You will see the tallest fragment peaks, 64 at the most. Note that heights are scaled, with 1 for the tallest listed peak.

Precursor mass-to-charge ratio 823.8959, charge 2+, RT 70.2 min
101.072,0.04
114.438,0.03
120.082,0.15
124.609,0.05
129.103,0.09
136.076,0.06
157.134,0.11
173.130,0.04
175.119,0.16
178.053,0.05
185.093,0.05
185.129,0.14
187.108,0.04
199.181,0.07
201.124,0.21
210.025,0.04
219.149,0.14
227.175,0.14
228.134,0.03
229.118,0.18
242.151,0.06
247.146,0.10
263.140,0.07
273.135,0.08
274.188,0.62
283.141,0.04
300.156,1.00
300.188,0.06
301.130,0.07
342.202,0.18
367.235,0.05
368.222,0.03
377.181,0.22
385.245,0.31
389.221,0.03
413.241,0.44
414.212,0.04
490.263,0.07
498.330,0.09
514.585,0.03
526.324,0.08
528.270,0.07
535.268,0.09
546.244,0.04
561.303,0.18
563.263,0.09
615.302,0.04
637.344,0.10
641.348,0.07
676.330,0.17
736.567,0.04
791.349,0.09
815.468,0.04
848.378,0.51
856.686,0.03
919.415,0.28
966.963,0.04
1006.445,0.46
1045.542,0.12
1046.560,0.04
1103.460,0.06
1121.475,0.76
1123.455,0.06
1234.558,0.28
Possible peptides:
- IADLLDSAGDDATDVR (0.99)
Mods: none; Calculated monoisotopic mass: 1645.7795 Da; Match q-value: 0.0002; Observed mass: 1645.777 Da; Order not shown by the fragments: I1-A2, T13-D14
Matched peaks:
y1: 175.119
y2: 274.188
y4: 490.263
y5: 561.303
y6: 676.330
y7: 791.349
y8: 848.378
y9: 919.415
y10: 1006.445
y11: 1121.475
y12: 1234.558
b2: 185.129
b3: 300.156
b4: 413.241
b5: 526.324
b6: 641.348
y11-H2O: 1103.460
a2: 157.134
a4: 385.245
a5: 498.330
internal LL-CO: 199.181
internal DL-CO: 201.124
internal LL: 227.175
internal DL: 229.118
internal DLL: 342.202

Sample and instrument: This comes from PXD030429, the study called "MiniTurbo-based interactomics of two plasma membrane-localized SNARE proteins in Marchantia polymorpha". Species: Marchantia polymorpha. Cleaved with trypsin. Instrument = Q Exactive; fragmentation = HCD.